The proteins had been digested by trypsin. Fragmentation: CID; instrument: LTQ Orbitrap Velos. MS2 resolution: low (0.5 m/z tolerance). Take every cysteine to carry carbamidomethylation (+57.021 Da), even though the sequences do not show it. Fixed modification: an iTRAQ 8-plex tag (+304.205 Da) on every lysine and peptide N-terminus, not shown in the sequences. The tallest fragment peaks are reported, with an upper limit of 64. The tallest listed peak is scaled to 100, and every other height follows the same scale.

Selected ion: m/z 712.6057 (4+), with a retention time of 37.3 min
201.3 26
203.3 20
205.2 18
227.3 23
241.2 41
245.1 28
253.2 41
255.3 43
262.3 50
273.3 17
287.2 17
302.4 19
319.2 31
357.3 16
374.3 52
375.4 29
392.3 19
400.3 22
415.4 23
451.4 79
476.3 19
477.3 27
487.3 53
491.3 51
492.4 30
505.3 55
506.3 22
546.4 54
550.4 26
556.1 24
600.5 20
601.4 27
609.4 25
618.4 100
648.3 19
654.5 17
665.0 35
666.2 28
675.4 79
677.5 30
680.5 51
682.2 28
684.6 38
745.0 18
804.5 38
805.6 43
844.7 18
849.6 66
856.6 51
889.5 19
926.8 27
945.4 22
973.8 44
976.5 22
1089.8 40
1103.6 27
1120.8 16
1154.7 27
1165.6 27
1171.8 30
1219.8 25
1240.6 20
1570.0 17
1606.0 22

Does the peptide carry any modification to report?
No, none.

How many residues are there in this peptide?
Residues: 22.

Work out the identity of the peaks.
245.1 y2-NH3
262.3 y2
319.2 y3
392.3 b1
415.4 y4-NH3
477.3 a2
487.3 b6²⁺ or b2-H2O
505.3 b2
506.3 b2 M+1
546.4 y5
600.5 b3-H2O
618.4 b3
675.4 y6
680.5 b9²⁺
682.2 b15³⁺
745.0 y13²⁺
804.5 y7
844.7 b5
1171.8 y20²⁺
1219.8 y21-H2O²⁺

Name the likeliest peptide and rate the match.
SLLPEEDRDNVREGEEENLGSR (very high, 99%)

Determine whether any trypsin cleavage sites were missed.
Missed cleavages: 2; C-terminal to R8 and R12.

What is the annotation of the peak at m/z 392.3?
m/z 392.3 is due to b1, that is, the first residue (S), charge 1+.

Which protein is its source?
FHF complex subunit HOOK-interacting protein 1B (Fhip1b, A0ABK0LEE8, Rattus norvegicus), residues 610 to 631.